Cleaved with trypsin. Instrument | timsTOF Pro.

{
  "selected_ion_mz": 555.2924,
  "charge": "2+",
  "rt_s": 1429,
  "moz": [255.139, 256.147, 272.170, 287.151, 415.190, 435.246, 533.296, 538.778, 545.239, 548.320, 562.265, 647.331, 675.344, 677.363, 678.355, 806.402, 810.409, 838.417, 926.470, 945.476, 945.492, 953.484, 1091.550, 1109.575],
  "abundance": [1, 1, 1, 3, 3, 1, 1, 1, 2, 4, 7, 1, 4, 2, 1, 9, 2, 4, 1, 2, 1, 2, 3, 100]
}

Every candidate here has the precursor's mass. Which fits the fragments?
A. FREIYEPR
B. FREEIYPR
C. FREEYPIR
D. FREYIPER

Answer B: FREEIYPR.

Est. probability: 99%
Marked peaks:
272.170	y2 +PR
548.320	y4 +IY
677.363	y5 +E
806.402	y6 +E
562.265	b4
675.344	b5 +I
838.417	b6 +Y
945.476	y7-NH3
287.151	b2-NH3
545.239	b4-NH3
1109.575	precursor